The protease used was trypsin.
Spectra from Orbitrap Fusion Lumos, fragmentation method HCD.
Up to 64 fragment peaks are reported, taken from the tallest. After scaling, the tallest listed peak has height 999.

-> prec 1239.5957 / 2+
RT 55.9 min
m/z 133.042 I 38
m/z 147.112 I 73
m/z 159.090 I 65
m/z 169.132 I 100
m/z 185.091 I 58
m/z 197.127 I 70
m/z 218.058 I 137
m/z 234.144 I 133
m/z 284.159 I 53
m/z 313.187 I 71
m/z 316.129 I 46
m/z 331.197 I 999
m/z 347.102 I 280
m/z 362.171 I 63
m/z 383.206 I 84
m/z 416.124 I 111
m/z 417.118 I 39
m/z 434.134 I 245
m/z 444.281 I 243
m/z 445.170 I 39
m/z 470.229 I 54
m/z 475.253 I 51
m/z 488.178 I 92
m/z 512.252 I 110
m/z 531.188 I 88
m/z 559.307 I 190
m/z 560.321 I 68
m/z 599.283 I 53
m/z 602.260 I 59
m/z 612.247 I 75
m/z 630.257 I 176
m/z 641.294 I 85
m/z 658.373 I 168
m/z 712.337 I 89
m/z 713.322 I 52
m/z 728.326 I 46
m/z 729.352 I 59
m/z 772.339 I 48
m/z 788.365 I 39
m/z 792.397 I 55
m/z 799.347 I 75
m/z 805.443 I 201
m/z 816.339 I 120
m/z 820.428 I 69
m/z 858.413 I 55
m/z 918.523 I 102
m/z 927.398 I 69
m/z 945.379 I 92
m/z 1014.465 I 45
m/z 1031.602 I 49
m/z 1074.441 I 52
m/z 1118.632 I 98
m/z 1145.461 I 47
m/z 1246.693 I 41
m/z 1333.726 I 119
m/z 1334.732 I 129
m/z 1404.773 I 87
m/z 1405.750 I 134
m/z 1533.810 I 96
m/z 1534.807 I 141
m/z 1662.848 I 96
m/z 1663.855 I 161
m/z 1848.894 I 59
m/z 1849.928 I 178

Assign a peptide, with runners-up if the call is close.
C(cam)GESPVWEEASQSLLFVDIPSK
Estimated confidence: confident

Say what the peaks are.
[(331.197, "y3"), (347.102, "b3"), (434.134, "b4"), (444.281, "y4"), (805.443, "y7"), (559.307, "y5"), (630.257, "b6"), (658.373, "y6"), (1663.855, "y15 iso1"), (1534.807, "y14 iso1"), (218.058, "b2"), (234.144, "y2"), (1334.732, "y12 iso1"), (816.339, "b7"), (1333.726, "y12"), (416.124, "b4-H2O"), (512.252, "internal PVWE"), (918.523, "y8"), (169.132, "internal PV-CO"), (1118.632, "y10"), (1533.810, "y14"), (1662.848, "y15"), (945.379, "b8"), (531.188, "b5"), (1404.773, "y13"), (641.294, "internal PVWEE"), (383.206, "internal PVW"), (612.247, "b6-H2O"), (147.112, "y1"), (313.187, "y3-H2O"), (197.127, "internal PV"), (159.090, "imm. W"), (362.171, "internal FVD"), (602.260, "a6"), (185.091, "internal SP"), (284.159, "internal SPV"), (1074.441, "b9"), (475.253, "internal LFVD"), (1031.602, "y9"), (1145.461, "b10"), (316.129, "internal WE"), (1246.693, "y11"), (445.170, "internal WEE"), (133.042, "a1")]